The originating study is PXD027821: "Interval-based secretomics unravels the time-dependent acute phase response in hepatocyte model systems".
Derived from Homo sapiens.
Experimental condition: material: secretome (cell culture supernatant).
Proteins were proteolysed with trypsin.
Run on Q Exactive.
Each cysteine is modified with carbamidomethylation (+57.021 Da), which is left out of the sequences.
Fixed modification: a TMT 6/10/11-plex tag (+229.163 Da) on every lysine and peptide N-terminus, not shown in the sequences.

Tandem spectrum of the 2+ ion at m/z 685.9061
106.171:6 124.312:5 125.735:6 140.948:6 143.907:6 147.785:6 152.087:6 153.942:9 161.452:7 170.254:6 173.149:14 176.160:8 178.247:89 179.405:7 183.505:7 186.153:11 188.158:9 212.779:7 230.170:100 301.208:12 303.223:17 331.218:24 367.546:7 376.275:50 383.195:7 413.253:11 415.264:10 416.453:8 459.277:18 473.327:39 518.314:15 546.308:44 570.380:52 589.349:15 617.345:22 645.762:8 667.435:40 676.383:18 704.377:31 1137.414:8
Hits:
- TQSASPPPK, 0.99
PTMs: only the fixed ones | Molecular formula: C55[13C]8H105N13[15N]2O18 | Precursor mass error: +0.4 ppm | Intensity explained: 64% | Cleavages seen: 8 of 8 | Species: Homo sapiens
Identified fragments: 376.275 is y1+, 473.327 is y2+, 570.380 is y3+, 667.435 is y4+, 413.253 is y6++, 331.218 is b1+, 459.277 is b2+, 546.308 is b3+, 617.345 is b4+, 704.377 is b5+, 303.223 is a1+, 518.314 is a3+, 589.349 is a4+, 676.383 is a5+, 230.170 is cleaved tag